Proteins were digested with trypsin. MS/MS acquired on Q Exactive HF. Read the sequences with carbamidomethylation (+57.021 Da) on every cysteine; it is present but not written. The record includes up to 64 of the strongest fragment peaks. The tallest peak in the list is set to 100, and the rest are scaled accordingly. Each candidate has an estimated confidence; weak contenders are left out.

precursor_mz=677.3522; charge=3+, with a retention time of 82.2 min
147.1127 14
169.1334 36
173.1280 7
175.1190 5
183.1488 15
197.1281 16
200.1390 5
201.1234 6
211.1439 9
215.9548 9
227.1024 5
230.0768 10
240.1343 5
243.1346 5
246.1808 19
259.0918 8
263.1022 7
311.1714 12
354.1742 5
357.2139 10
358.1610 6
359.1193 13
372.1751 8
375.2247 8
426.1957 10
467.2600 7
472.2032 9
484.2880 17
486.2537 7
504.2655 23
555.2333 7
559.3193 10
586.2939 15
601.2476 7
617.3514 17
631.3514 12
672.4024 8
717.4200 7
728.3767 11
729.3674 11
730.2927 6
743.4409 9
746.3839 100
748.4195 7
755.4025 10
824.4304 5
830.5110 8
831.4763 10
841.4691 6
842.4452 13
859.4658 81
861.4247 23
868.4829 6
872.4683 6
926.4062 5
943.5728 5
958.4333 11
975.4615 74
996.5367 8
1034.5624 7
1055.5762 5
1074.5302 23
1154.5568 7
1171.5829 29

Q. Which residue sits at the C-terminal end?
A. Lysine (K)

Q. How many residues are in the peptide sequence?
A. It has 17 residues.

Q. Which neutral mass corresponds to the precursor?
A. 2029.035 Da, found by subtracting 1.00728 from the m/z and multiplying the difference by 3.

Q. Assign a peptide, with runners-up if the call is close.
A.
- KQNLFDLPVNDEIEEVK: 98%

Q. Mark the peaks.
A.
147.11: y1
246.18: y2
375.22: y3
504.27: y4
617.35: y5
861.42: y7
975.46: y8
1074.53: y9
1171.58: y10
586.29: y10^2+
484.29: b4
631.35: b5
746.38: b6
859.47: b7
357.21: y3-18
486.25: y4-18
958.43: y8-17
1154.56: y10-17
240.13: b2-17
354.17: b3-17
467.26: b4-17
728.38: b6-18
842.45: b7-17
831.48: a7
169.13: int(PV-28)
183.15: int(LP-28)
197.13: int(PV)
211.14: int(LP)
230.08: int(ND)
243.13: int(EI)
259.09: int(EE)
263.10: int(FD)
311.17: int(PVN)
358.16: int(DEI)
359.12: int(NDE)
372.18: int(EIE)
426.20: int(PVND)
472.20: int(NDEI)